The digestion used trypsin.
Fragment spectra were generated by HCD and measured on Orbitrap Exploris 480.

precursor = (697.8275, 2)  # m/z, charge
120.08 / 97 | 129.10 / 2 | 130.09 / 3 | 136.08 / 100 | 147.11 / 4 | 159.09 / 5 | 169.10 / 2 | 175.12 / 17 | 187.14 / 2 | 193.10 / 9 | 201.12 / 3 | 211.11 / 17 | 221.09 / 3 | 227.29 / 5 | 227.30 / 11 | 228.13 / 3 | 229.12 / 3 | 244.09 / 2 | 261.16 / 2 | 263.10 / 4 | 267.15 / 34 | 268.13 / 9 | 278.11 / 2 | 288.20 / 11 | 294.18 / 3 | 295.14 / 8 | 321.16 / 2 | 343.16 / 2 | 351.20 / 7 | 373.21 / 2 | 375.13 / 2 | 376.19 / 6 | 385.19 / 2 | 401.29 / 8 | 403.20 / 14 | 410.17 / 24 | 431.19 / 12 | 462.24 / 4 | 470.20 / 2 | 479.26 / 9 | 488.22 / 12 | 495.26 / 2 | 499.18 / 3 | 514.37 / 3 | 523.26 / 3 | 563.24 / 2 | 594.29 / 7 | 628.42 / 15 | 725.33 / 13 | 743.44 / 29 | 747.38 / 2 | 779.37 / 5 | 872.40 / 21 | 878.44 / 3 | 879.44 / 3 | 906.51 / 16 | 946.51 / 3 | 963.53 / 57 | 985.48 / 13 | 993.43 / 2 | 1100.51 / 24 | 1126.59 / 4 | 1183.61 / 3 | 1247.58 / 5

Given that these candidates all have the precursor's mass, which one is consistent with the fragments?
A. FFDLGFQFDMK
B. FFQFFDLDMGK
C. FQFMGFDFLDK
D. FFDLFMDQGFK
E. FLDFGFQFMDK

D = FFDLFMDQGFK.

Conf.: 0.99
Assignments: [(120.08, "imm. F"), (129.10, "y1-H2O"), (130.09, "y1-NH3"), (147.11, "y1"), (267.15, "a2"), (294.18, "y2"), (295.14, "b2"), (351.20, "y3"), (375.13, "internal MDQ"), (376.19, "internal FDL"), (410.17, "b3"), (462.24, "y4-NH3"), (479.26, "y4"), (495.26, "a4"), (523.26, "b4"), (594.29, "y5"), (725.33, "y6"), (872.40, "y7"), (985.48, "y8"), (1100.51, "y9"), (1247.58, "y10")]